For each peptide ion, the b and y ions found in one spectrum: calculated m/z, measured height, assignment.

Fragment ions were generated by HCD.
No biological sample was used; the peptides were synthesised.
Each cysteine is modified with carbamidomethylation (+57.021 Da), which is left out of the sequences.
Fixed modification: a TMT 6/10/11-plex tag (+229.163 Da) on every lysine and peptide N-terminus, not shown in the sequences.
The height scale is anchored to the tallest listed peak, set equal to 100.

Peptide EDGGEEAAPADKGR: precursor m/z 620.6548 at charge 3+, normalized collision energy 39
    ion at 175.12, 14 "y1"
    ion at 232.14, 5 "y2"
    ion at 295.20, 100 "y3^2+"
    ion at 352.72, 8 "y4^2+"
    ion at 359.21, 15 "b1"
    ion at 436.76, 48 "y6^2+"
    ion at 472.28, 14 "y7^2+"
    ion at 474.24, 47 "b2"
    ion at 507.80, 39 "y8^2+"
    ion at 531.26, 5 "b3"
    ion at 572.32, 16 "y9^2+"
    ion at 588.28, 14 "b4"
    ion at 589.40, 14 "y3"
    ion at 665.35, 5 "y11^2+"
    ion at 693.86, 58 "y12^2+"
    ion at 704.43, 4 "y4"
    ion at 717.33, 34 "b5"
    ion at 751.38, 17 "y13^2+"
    ion at 775.46, 4 "y5"
    ion at 814.91, 4 "b12^2+"
    ion at 843.42, 16 "b13^2+"
    ion at 846.37, 46 "b6"
    ion at 872.52, 38 "y6"
    ion at 917.40, 31 "b7"
    ion at 943.55, 6 "y7"
    ion at 988.44, 25 "b8"
    ion at 1014.59, 3 "y8"
    ion at 1271.56, 11 "b11"

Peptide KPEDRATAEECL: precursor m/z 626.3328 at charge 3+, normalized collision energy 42
    ion at 132.10, 40 "y1"
    ion at 292.13, 57 "y2"
    ion at 294.22, 57 "b1^2+"
    ion at 342.74, 4 "b2^2+"
    ion at 407.27, 18 "b3^2+"
    ion at 464.78, 60 "b4^2+"
    ion at 542.83, 16 "b5^2+"
    ion at 578.35, 4 "b6^2+"
    ion at 587.43, 56 "b1"
    ion at 628.87, 23 "b7^2+"
    ion at 664.39, 16 "b8^2+"
    ion at 728.91, 100 "b9^2+"
    ion at 793.43, 66 "b10^2+"
    ion at 813.52, 9 "b3"
    ion at 928.55, 17 "b4"
    ion at 949.44, 21 "y8"
    ion at 1064.47, 6 "y9"
    ion at 1290.56, 32 "y11"

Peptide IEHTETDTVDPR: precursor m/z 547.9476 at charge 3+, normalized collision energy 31
    ion at 175.12, 6 "y1"
    ion at 272.17, 100 "y2"
    ion at 305.18, 4 "b3^2+"
    ion at 343.25, 1 "b1"
    ion at 355.71, 6 "b4^2+"
    ion at 420.23, 10 "b5^2+"
    ion at 470.75, 6 "b6^2+"
    ion at 472.30, 6 "b2"
    ion at 528.26, 26 "b7^2+"
    ion at 578.79, 12 "b8^2+"
    ion at 587.31, 2 "y5"
    ion at 609.36, 8 "b3"
    ion at 628.32, 2 "b9^2+"
    ion at 685.84, 34 "b10^2+"
    ion at 702.34, 2 "y6"
    ion at 710.40, 2 "b4"
    ion at 803.39, 5 "y7"
    ion at 839.45, 5 "b5"
    ion at 932.43, 2 "y8"
    ion at 940.49, 1 "b6"
    ion at 1055.52, 1 "b7"

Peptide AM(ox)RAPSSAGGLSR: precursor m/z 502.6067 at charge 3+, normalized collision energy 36
    ion at 175.12, 100 "y1"
    ion at 280.66, 2 "y6^2+"
    ion at 301.21, 17 "b1"
    ion at 302.68, 33 "b3^2+"
    ion at 338.19, 8 "b4^2+"
    ion at 416.22, 31 "y9^2+"
    ion at 430.24, 2 "b6^2+"
    ion at 432.26, 15 "y4"
    ion at 448.24, 8 "b2"
    ion at 451.74, 5 "y10^2+"
    ion at 473.75, 4 "b7^2+"
    ion at 489.28, 75 "y5"
    ion at 509.27, 3 "b8^2+"
    ion at 529.79, 46 "y11^2+"
    ion at 537.78, 5 "b9^2+"
    ion at 560.32, 54 "y6"
    ion at 566.29, 32 "b10^2+"
    ion at 604.34, 1 "b3"
    ion at 622.83, 17 "b11^2+"
    ion at 647.35, 65 "y7"
    ion at 666.35, 10 "b12^2+"
    ion at 734.38, 54 "y8"
    ion at 831.43, 94 "y9"
    ion at 902.47, 38 "y10"
    ion at 1131.58, 4 "b10"

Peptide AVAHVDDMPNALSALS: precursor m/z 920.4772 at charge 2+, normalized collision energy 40
    ion at 110.07, 16 "immonium H"
    ion at 219.13, 5 "y2"
    ion at 301.21, 26 "b1"
    ion at 400.28, 47 "b2"
    ion at 471.31, 100 "b3"
    ion at 534.77, 95 "b8^2+"
    ion at 583.30, 37 "b9^2+"
    ion at 608.37, 90 "b4"
    ion at 640.32, 84 "b10^2+"
    ion at 675.84, 42 "b11^2+"
    ion at 707.44, 32 "b5"
    ion at 822.47, 26 "b6"
    ion at 937.49, 100 "b7"
    ion at 1068.53, 53 "b8"

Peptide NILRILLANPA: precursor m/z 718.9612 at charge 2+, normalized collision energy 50
    ion at 187.11, 100 "y2"
    ion at 344.21, 77 "b1"
    ion at 420.29, 9 "b5^2+"
    ion at 457.30, 92 "b2"
    ion at 476.83, 13 "b6^2+"
    ion at 533.37, 7 "b7^2+"
    ion at 568.89, 2 "b8^2+"
    ion at 570.38, 44 "b3"
    ion at 726.48, 12 "b4"
    ion at 839.57, 3 "b5"
    ion at 952.65, 5 "b6"
    ion at 980.63, 1 "y9"
    ion at 1065.73, 2 "b7"
    ion at 1250.81, 1 "b9"

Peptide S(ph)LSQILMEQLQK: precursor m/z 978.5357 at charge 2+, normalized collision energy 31
    ion at 376.28, 100 "y1"
    ion at 397.17, 30 "b1"
    ion at 504.33, 56 "y2"
    ion at 617.42, 47 "y3"
    ion at 725.34, 14 "b4"
    ion at 745.48, 52 "y4"
    ion at 838.43, 22 "b5"
    ion at 874.52, 46 "y5"
    ion at 951.51, 15 "b6"
    ion at 1005.56, 56 "y6"
    ion at 1082.55, 6 "b7"
    ion at 1118.64, 63 "y7"
    ion at 1211.59, 9 "b8"
    ion at 1231.73, 25 "y8"
    ion at 1339.65, 5 "b9"
    ion at 1359.79, 10 "y9"
    ion at 1446.82, 16 "y10"
    ion at 1559.90, 13 "y11"

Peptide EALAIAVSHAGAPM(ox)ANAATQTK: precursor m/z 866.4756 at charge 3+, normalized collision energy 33
    ion at 359.21, 8 "b1"
    ion at 376.28, 16 "y1"
    ion at 430.25, 6 "b2"
    ion at 477.32, 17 "y2"
    ion at 543.33, 10 "b3"
    ion at 561.33, 32 "b9^2+"
    ion at 596.85, 53 "b10^2+"
    ion at 605.38, 13 "y3"
    ion at 614.37, 19 "b4"
    ion at 625.36, 100 "b11^2+"
    ion at 639.34, 28 "y10^2+"
    ion at 660.88, 96 "b12^2+"
    ion at 674.86, 2 "y11^2+"
    ion at 706.43, 18 "y4"
    ion at 709.40, 3 "b13^2+"
    ion at 727.46, 17 "b5"
    ion at 738.89, 2 "y13^2+"
    ion at 777.47, 16 "y5"
    ion at 782.92, 5 "b14^2+"
    ion at 798.49, 21 "b6"
    ion at 807.42, 5 "y14^2+"
    ion at 818.44, 4 "b15^2+"
    ion at 848.50, 9 "y6"
    ion at 850.93, 2 "y15^2+"
    ion at 875.46, 4 "b16^2+"
    ion at 897.56, 17 "b7"
    ion at 910.98, 3 "b17^2+"
    ion at 946.50, 2 "b18^2+"
    ion at 962.55, 9 "y7"
    ion at 984.59, 18 "b8"
    ion at 1033.58, 6 "y8"
    ion at 1121.65, 2 "b9"
    ion at 1180.62, 1 "y9"
    ion at 1192.69, 2 "b10"
    ion at 1249.71, 3 "b11"
    ion at 1277.67, 17 "y10"
    ion at 1320.75, 6 "b12"
    ion at 1348.71, 1 "y11"
    ion at 1405.73, 4 "y12"
    ion at 1476.77, 2 "y13"

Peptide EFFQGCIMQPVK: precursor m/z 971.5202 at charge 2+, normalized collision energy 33
    ion at 359.21, 30 "b1"
    ion at 376.28, 65 "y1"
    ion at 475.34, 3 "y2"
    ion at 506.28, 22 "b2"
    ion at 572.40, 100 "y3"
    ion at 653.35, 19 "b3"
    ion at 700.46, 12 "y4"
    ion at 781.41, 24 "b4"
    ion at 831.50, 17 "y5"
    ion at 838.43, 10 "b5"
    ion at 944.58, 10 "y6"
    ion at 998.46, 20 "b6"
    ion at 1111.54, 14 "b7"
    ion at 1161.63, 13 "y8"
    ion at 1242.58, 12 "b8"
    ion at 1289.69, 4 "y9"
    ion at 1370.64, 17 "b9"

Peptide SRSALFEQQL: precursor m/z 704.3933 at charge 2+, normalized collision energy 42
    ion at 132.10, 20 "y1"
    ion at 260.16, 7 "y2"
    ion at 317.20, 9 "b1"
    ion at 372.73, 30 "b5^2+"
    ion at 446.27, 38 "b6^2+"
    ion at 473.30, 16 "b2"
    ion at 510.79, 100 "b7^2+"
    ion at 560.34, 5 "b3"
    ion at 574.82, 52 "b8^2+"
    ion at 631.37, 18 "b4"
    ion at 638.85, 6 "b9^2+"
    ion at 744.46, 30 "b5"
    ion at 891.52, 23 "b6"
    ion at 1020.57, 52 "b7"
    ion at 1148.63, 12 "b8"

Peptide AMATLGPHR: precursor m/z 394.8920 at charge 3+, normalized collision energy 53
    ion at 175.12, 34 "y1"
    ion at 205.12, 2 "y3^2+"
    ion at 301.21, 100 "b1"
    ion at 312.18, 11 "y2"
    ion at 409.23, 4 "y3"
    ion at 432.25, 50 "b2"
    ion at 466.25, 6 "y4"
    ion at 503.28, 12 "b3"

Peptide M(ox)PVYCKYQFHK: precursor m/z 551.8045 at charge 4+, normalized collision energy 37
    ion at 257.17, 57 "y2^2+"
    ion at 330.71, 12 "y3^2+"
    ion at 376.28, 100 "y1"
    ion at 377.21, 39 "b1"
    ion at 474.26, 1 "b2"
    ion at 476.27, 4 "y5^2+"
    ion at 490.28, 2 "y7^3+"
    ion at 513.33, 80 "y2"
    ion at 544.63, 5 "y8^3+"
    ion at 573.33, 17 "b3"
    ion at 610.00, 17 "y10^3+"
    ion at 627.34, 29 "b6^2+"
    ion at 654.90, 10 "y6^2+"
    ion at 660.40, 40 "y3"
    ion at 708.87, 9 "b7^2+"
    ion at 734.91, 10 "y7^2+"
    ion at 736.39, 6 "b4"
    ion at 772.90, 8 "b8^2+"
    ion at 788.46, 7 "y4"
    ion at 816.44, 13 "y8^2+"
    ion at 846.44, 2 "b9^2+"
    ion at 865.98, 1 "y9^2+"
    ion at 914.50, 3 "y10^2+"
    ion at 951.52, 4 "y5"

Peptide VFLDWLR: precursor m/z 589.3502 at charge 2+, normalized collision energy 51
    ion at 175.12, 100 "y1"
    ion at 288.20, 11 "y2"
    ion at 329.24, 63 "b1"
    ion at 474.28, 41 "y3"
    ion at 476.31, 48 "b2"
    ion at 589.31, 1 "y4"
    ion at 589.39, 13 "b3"
    ion at 702.39, 2 "y5"
    ion at 704.42, 47 "b4"
    ion at 849.46, 2 "y6"

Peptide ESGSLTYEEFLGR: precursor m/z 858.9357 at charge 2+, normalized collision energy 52
    ion at 175.12, 68 "y1"
    ion at 232.14, 22 "y2"
    ion at 345.22, 9 "y3"
    ion at 359.21, 61 "b1"
    ion at 446.24, 28 "b2"
    ion at 492.29, 11 "y4"
    ion at 503.27, 41 "b3"
    ion at 564.29, 1 "y9^2+"
    ion at 590.30, 100 "b4"
    ion at 621.34, 5 "y5"
    ion at 703.38, 32 "b5"
    ion at 750.38, 1 "y6"
    ion at 804.43, 19 "b6"
    ion at 967.49, 2 "b7"
    ion at 1096.54, 1 "b8"